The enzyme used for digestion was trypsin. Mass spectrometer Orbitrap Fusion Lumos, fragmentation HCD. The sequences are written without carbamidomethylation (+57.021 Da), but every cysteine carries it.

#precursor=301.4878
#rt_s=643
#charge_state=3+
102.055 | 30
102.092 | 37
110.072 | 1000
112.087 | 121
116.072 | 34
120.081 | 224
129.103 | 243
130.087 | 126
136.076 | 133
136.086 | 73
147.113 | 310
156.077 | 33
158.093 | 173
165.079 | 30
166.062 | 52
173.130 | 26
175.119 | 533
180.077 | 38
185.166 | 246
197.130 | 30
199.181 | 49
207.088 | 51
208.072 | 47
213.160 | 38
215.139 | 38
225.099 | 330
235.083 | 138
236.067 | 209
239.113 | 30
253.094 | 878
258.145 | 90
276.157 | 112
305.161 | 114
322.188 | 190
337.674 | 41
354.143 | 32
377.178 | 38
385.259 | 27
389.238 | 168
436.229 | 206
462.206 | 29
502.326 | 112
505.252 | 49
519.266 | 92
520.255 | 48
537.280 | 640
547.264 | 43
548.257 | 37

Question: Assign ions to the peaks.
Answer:
imm. H 110.07
internal DH 253.09
y4 537.28
y1 175.12
internal DH-CO 225.10
imm. F 120.08
y3 436.23
y2 322.19
y1-NH3 158.09
imm. R-NH3 112.09
y2-NH3 305.16
y4-H2O 519.27
y4-NH3 520.26
y5++ 337.67
internal DHT 354.14
internal HT 239.11

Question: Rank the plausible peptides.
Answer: LDHTNFR [near certain]

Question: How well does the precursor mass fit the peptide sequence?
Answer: Expected m/z 301.4875; deviation +1.1 ppm.

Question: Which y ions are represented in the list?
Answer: y1, y2, y3, y4 and y5.

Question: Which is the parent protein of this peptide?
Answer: Small subunit processome component 20 homolog (UTP20, O75691), residues 815 to 821.